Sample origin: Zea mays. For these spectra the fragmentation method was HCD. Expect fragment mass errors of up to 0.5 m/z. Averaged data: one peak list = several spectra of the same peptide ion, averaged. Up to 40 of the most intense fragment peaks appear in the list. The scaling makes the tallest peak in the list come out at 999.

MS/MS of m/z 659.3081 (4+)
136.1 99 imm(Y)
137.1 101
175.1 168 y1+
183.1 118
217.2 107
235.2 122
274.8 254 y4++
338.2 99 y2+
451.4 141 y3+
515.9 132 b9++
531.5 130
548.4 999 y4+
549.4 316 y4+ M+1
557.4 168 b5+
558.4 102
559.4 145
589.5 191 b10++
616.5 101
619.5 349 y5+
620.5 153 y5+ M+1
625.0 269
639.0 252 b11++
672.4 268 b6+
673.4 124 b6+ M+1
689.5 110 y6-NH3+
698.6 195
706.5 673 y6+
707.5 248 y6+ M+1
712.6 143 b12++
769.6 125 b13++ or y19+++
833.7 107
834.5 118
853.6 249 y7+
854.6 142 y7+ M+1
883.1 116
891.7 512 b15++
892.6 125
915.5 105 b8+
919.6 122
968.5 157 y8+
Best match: GRDVEDKDDFVFNEDFSAPLYR
Certainty: secure, 99%
Modified residues: none; Formula: C117H168N30O40; Intensity explained: 76%; Backbone bonds with an ion: 15 of 21; Order not fixed by the main ion series: G1-E5, K7-D8, N13-E14